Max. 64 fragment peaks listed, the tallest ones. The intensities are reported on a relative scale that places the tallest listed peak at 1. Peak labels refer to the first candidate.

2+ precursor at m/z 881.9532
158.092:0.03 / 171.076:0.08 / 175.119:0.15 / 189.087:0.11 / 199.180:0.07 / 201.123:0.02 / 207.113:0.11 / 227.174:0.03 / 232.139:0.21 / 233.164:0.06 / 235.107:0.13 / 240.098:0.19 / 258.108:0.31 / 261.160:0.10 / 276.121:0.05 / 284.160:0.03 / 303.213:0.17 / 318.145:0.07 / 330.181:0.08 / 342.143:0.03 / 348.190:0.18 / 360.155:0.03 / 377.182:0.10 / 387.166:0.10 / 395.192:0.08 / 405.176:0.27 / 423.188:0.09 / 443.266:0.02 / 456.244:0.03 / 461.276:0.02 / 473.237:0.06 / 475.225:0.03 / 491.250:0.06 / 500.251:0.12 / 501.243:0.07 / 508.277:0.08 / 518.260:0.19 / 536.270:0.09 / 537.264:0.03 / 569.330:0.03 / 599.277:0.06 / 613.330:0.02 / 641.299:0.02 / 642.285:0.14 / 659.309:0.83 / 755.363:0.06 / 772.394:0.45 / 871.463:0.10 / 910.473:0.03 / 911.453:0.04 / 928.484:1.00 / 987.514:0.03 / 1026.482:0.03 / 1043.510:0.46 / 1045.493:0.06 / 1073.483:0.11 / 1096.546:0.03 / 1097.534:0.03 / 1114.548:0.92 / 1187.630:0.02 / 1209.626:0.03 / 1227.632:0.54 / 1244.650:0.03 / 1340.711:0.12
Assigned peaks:
928.484  y9
1114.548  y11
659.309  y6
1227.632  y12
1043.510  y10
772.394  y7
258.108  b3-H2O
405.176  b4-H2O
232.139  y2
518.260  b5-H2O
348.190  internal-SFL
175.119  y1
642.285  y6-NH3
235.107  internal-SF
1340.711  y13
207.113  internal-SF-CO
189.087  b2
261.160  internal-FL
871.463  y8
423.188  b4
536.270  b5
330.181  internal-SFL-H2O
395.192  a4
171.076  b2-H2O
508.277  a5
199.180  internal-LI-CO
233.164  internal-FL-CO
755.363  y7-NH3
276.121  b3
911.453  y9-NH3
475.225  y4
910.473  y9-H2O
1026.482  y10-NH3
1209.626  y12-H2O
1096.546  y11-H2O
158.092  y1-NH3
227.174  internal-LI
641.299  y6-H2O
461.276  internal-SFLI
Putative peptide: STSFLIADGVLPSNEGR 99%
Modifications: none
Molecular formula: C76H123N21O27
Calculated monoisotopic mass: 1761.8897 Da
Precursor mass error: +1.2 ppm
Share of listed intensity explained: 83%
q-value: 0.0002

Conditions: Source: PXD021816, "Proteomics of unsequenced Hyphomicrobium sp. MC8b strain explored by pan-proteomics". Source organism: Hyphomicrobium sp. MC8b. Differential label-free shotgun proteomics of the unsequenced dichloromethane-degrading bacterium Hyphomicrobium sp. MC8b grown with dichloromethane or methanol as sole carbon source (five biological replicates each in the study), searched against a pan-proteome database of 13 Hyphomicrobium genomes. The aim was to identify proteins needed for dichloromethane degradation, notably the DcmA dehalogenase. Sample details: strain: MC8b; material: cells; medium: mineral minimal medium; time: exponential phase; genome: PRJEB40967. The proteins underwent trypsin digestion. What were the spectra measured on? Q Exactive HF.